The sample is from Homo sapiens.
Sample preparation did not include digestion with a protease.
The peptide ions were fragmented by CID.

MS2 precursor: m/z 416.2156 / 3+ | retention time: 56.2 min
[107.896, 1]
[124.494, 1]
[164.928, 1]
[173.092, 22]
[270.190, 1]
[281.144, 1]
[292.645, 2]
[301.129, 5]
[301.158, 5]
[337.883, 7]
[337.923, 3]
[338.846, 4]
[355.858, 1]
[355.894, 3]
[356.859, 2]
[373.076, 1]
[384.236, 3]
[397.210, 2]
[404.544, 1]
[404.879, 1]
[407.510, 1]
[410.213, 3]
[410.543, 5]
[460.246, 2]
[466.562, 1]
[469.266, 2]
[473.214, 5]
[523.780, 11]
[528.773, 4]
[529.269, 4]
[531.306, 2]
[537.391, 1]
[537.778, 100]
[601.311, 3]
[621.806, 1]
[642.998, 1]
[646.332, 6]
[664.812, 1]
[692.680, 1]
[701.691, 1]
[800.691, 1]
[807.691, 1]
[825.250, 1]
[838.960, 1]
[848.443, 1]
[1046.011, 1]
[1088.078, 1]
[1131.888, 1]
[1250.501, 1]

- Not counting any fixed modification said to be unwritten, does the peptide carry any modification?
  No modifications to list.

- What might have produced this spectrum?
  RINFDKYHPG (prob. 0.99)

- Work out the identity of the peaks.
  m/z 537.778: b8^2
m/z 173.092: y2
m/z 646.332: b5
m/z 473.214: y4
m/z 301.158: y5^2
m/z 301.129: internal YH
m/z 410.543: precursor-NH3^3
m/z 529.269: b8-NH3^2
m/z 528.773: b8-H2O^2
m/z 410.213: precursor-H2O^3
m/z 384.236: b3
m/z 601.311: y5
m/z 292.645: y5-NH3^2
m/z 531.306: b4
m/z 460.246: b7-H2O^2
m/z 270.190: b2

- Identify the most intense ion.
  Identity of m/z 537.778: b8^2 - the first 8 residues (RINFDKYH), charge 2+.